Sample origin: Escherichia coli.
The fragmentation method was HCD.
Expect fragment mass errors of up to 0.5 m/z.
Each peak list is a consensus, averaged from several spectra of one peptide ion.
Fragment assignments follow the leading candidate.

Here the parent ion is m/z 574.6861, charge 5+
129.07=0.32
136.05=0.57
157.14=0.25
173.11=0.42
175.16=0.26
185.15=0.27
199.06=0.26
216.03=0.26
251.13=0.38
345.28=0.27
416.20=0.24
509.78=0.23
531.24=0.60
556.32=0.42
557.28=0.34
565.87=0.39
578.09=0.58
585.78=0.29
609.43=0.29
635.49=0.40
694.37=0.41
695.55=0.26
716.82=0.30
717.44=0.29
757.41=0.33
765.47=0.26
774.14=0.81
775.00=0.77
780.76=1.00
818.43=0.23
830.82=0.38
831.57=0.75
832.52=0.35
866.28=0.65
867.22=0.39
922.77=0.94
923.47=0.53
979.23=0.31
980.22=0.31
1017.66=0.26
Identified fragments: y1+ (175.16), y3+ (345.28), y3++ (173.11), y5+ (531.24), y6+ (694.37), y7+ (831.57), y7++ (416.20), y8+ (1017.66), y10++ (635.49), y11++ (716.82), y12++ (774.14), y13++ (830.82), y14++ (866.28), y15++ (922.77), y16++ (979.23), y21+++ (818.43), b2+ (216.03), y1-H2O+ (157.14), y12-H2O++ (765.47), b2-NH3+ (199.06), y14+++ or y9++ (578.09), y20+++ or b20+++ (780.76), imm(Y) (136.05), y7+ isotope (832.52)
Rank 1: TNNSIASSHILALN[Deamidated]YDHWHYSVVAR (confidence 90%); TNN[Deamidated]SIASSHILALNYDHWHYSVVAR (confidence 5%)
Modifications: deamidation on N14; Calculated monoisotopic mass: 2868.3943 Da; Intensity explained: 65%; Cleavages seen: 15 of 24; Protein's organism: Escherichia coli